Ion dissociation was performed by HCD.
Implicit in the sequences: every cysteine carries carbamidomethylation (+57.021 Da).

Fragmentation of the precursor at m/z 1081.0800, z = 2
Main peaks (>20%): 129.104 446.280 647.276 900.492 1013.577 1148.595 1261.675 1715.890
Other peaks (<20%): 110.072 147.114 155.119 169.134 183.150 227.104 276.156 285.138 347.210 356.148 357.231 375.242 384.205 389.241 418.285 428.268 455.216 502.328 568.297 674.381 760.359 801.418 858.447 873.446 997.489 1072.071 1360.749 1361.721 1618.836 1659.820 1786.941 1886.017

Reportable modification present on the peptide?
Modifications to report: none.

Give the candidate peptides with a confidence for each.
KFVAPEEVLPFTEGDILEK
How sure: 99%

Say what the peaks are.
- y(10), 1148.595
- b(4), 446.280
- y(15), 1715.890
- b(9), 1013.577
- y(11), 1261.675
- y(1)-H2O, 129.104
- b(8), 900.492
- int PFTEGD, 647.276
- y(16), 1786.941
- y(3), 389.241
- a(4), 418.285
- b(3), 375.242
- y(4), 502.328
- b(15), 1659.820
- int PEEV, 455.216
- b(7), 801.418
- y(12), 1360.749
- b(3)-H2O, 357.231
- y(15)++, 858.447
- int PEE, 356.148
- y(1), 147.114
- b(4)-H2O, 428.268
- y(14), 1618.836
- b(17), 1886.017
- y(6), 674.381
- y(2), 276.156
- int PE, 227.104
- prec-H2O++, 1072.071

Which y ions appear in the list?
y1, y2, y3, y4, y6, y10, y11, y12, y14, y15 and y16.

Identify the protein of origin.
Translation initiation factor eIF2B subunit beta (EIF2B2, P49770), residues 287 to 305.

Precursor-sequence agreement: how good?
m/z calculated: 1081.0750. Resulting error: +4.6 ppm.

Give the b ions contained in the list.
b3, b4, b7, b8, b9, b15 and b17.